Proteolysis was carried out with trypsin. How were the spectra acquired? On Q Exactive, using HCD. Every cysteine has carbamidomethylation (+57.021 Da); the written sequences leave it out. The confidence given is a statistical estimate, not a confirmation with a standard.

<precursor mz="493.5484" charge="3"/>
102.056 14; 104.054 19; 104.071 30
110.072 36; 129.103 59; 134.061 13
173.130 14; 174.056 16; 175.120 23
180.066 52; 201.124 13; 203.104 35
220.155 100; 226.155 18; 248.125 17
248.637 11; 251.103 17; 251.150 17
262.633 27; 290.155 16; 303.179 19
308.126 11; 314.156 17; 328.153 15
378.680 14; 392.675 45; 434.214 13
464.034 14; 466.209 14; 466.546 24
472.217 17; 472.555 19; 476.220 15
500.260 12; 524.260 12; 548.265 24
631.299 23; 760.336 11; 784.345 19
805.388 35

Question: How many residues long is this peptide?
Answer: Peptide length = 11 residues.

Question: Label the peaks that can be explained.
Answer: 392.675 is b6++; 110.072 is H immonium; 203.104 is b3-H2O++; 262.633 is b4++; 548.265 is y4; 631.299 is y5-CH4SO; 175.120 is y1; 303.179 is y2; 784.345 is b6; 104.054 is M immonium; 472.555 is parent-CH4SO+++ isotope; 472.217 is parent-CH4SO+++; 328.153 is b5++; 102.056 is E immonium; 524.260 is b4

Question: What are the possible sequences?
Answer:
#1 HRETMEM[Oxidation]NMQR, very strong, 98%

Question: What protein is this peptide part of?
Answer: Myb-like domain-containing protein (AXG93_1712s1700, A0A176VYY8), residues 492 to 502; the same sequence is also encoded elsewhere (other genes: 1).

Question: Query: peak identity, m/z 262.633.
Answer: For m/z 262.633, the assignment is b4++: the first 4 residues (HRET), charge 2+.